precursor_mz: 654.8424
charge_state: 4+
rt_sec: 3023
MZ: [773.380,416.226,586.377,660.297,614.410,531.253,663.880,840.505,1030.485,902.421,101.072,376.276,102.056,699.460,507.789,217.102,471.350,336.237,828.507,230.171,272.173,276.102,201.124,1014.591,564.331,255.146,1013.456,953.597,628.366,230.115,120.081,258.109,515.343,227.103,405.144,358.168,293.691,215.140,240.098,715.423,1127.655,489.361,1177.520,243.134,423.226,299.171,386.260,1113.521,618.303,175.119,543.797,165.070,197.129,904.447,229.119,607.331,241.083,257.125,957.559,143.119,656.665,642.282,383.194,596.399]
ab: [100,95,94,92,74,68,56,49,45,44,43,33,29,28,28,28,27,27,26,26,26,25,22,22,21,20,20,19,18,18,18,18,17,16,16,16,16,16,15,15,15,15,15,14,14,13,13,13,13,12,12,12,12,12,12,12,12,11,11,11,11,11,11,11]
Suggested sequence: LK(tmt)DLEEGIQALM(ox)QELEDGSPR, very strong, 99%
Formula: C108[13C]4H187N28[15N]O40S; Mass error: +3.4 ppm; Matched intensity: 70%; Bond coverage: 17 of 20; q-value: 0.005; Source protein: Somatotropin (Gh1, P01244); Location: 138-158; Precursor neutral mass: 2615.340 Da; Stretches of unproven order: L1-K2, E6-G7, G18-S19
Ion assignments: 175.119 is y1, 272.173 is y2, 416.226 is y4, 531.253 is y5, 660.297 is y6, 773.380 is y7, 902.421 is y8, 1030.485 is y9, 1177.520 is y10, 471.350 is b2, 586.377 is b3, 293.691 is b3 2+, 699.460 is b4, 828.507 is b5, 507.789 is b7 2+, 1127.655 is b8, 564.331 is b8 2+, 628.366 is b9 2+, 663.880 is b10 2+, 255.146 is y2-NH3, 257.125 is y5-H2O 2+, 642.282 is y6-H2O, 1013.456 is y9-NH3, 1113.521 is y10-CH4SO, 201.124 is int DL-CO, 215.140 is int LE-CO, 229.119 is int DL, 230.115 is int QE-CO, 240.098 is int QE-H2O, 243.134 is int LE, 258.109 is int QE, 276.102 is int M(ox)Q, 299.171 is int GIQ, 405.144 is int M(ox)QE, 715.423 is int K(tmt)DLE, 101.072 is immonium Q, 102.056 is immonium E, 230.171 is cleaved tag

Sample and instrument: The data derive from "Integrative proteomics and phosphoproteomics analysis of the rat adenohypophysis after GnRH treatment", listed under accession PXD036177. Sample from Rattus norvegicus. The sample: material: adenohypophysis; multiplexed conditions: negative control and GnRH (gonadorelin) treated. Digestion protease: trypsin. MS/MS on Q Exactive HF, fragmentation by HCD.